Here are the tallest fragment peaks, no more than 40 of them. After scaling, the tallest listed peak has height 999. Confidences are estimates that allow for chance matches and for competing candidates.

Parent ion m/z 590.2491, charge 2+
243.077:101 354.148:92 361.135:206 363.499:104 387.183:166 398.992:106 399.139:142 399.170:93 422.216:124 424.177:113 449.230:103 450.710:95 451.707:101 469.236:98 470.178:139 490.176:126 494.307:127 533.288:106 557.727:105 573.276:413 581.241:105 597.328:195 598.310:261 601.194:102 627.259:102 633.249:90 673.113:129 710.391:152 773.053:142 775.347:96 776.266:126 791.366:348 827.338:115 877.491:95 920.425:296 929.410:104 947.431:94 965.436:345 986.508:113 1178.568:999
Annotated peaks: 533.288 (y4); 791.366 (y6); 920.425 (y7); 776.266 (b7); 387.183 (y6-H2O²⁺); 451.707 (y7-H2O²⁺); 581.241 (p-H2O²⁺)
Potential peptides:
- GSDEEEEEKK | 0.65
- none of these | 0.35
Precursor neutral mass: 1178.484 Da

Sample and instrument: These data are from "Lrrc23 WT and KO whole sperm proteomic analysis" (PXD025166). Material from Mus musculus was analysed. Recorded for this sample: material: sperm; genotype: wild type; extract: urea lysate, trypsin digest. Proteolysis: trypsin. Instrument for these spectra: timsTOF Pro.